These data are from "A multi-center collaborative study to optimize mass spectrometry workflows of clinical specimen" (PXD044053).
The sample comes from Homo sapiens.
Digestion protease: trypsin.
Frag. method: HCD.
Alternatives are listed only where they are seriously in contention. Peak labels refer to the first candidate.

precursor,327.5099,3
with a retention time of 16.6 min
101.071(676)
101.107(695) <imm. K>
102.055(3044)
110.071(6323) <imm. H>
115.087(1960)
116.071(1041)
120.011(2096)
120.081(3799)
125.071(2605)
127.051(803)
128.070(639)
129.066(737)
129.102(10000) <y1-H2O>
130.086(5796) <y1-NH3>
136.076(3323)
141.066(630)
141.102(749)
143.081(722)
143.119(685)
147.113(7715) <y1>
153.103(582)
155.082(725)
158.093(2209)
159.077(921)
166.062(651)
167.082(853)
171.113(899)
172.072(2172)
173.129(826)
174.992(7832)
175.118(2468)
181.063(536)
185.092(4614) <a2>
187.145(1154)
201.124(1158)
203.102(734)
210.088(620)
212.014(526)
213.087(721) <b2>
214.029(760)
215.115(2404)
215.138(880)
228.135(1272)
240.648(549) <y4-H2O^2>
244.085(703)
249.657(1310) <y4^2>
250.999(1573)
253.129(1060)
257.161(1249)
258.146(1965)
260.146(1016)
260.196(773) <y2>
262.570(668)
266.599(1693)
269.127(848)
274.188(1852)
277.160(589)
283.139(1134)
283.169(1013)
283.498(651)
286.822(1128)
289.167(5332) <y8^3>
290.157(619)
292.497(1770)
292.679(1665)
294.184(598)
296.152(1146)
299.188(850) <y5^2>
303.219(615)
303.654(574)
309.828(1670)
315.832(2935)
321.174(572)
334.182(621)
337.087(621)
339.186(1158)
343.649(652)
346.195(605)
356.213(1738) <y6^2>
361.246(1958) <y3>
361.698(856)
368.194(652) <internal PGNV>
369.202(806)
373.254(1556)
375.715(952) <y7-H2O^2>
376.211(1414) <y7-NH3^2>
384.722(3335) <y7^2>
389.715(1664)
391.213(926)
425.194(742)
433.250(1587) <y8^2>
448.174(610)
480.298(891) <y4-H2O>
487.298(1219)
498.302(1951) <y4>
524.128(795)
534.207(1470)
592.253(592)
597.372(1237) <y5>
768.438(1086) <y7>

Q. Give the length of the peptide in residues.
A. 9 residues.

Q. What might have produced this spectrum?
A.
* DPGNVHTLK (high, 99%)